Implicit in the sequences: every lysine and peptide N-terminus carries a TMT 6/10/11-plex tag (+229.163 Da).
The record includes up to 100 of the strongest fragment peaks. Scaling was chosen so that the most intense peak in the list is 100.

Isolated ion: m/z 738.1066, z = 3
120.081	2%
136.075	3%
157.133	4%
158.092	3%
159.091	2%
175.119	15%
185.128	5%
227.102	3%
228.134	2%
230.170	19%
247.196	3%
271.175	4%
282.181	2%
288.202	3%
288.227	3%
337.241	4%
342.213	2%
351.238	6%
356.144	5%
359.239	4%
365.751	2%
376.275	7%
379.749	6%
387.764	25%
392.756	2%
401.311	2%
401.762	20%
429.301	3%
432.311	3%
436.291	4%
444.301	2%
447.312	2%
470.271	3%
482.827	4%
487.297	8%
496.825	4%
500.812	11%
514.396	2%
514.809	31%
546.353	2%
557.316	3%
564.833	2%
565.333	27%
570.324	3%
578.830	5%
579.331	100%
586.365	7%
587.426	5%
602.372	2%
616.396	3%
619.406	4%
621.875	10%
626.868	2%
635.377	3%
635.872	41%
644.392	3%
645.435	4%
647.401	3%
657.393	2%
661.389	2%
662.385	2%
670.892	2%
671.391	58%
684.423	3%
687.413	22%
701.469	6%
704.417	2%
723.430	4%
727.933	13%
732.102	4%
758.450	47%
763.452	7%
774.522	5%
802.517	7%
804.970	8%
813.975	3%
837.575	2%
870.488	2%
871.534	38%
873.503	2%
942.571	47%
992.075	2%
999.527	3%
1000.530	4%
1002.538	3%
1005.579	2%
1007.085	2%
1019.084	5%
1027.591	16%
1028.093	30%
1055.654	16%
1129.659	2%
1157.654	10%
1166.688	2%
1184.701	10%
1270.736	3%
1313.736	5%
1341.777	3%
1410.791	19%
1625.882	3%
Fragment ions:
* 175.119 = y1
* 288.202 = y2
* 359.239 = y3
* 487.297 = y4
* 586.365 = y5
* 687.413 = y6
* 758.450 = y7
* 871.534 = y8
* 942.571 = y9
* 1055.654 = y10
* 1184.701 = y11
* 1313.736 = y12
* 1410.791 = y13
* 1625.882 = y15
* 587.426 = b1
* 701.469 = b2
* 351.238 = b2^2
* 802.517 = b3
* 401.762 = b3^2
* 514.809 = b5^2
* 1157.654 = b6
* 579.331 = b6^2
* 1270.736 = b7
* 635.872 = b7^2
* 1341.777 = b8
* 671.391 = b8^2
* 727.933 = b9^2
* 763.452 = b10^2
* 813.975 = b11^2
* 158.092 = y1-NH3
* 271.175 = y2-NH3
* 342.213 = y3-NH3
* 470.271 = y4-NH3
* 1166.688 = y11-H2O
* 392.756 = b3-H2O^2
* 570.324 = b6-H2O^2
* 626.868 = b7-H2O^2
* 662.385 = b8-H2O^2
* 804.970 = b11-H2O^2
* 774.522 = a3
* 1129.659 = a6
* 732.102 = precursor-H2O^3
* 157.133 = internal IA-CO
* 185.128 = internal IA
* 227.102 = internal PE
* 228.134 = internal VQ
* 356.144 = internal PEE
* 230.170 = intact tag
Candidate peptides:
* KNTPEEIALATVQALR [0.99]
Modified residues: only the fixed ones
Chemical formula: C92[13C]8H172N24[15N]2O29
Monoisotopic mass: 2211.2993 Da
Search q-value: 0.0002
Precursor neutral mass: 2211.298 Da

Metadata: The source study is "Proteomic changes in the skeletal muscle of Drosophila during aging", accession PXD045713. organism=Drosophila melanogaster. Sample details: run type: fraction series; strain: w1118; material: thorax (skeletal muscle), male; mixed conditions: age 1 week and 8 weeks; fraction: 2. The protease used was trypsin. Measured on Orbitrap Fusion (HCD).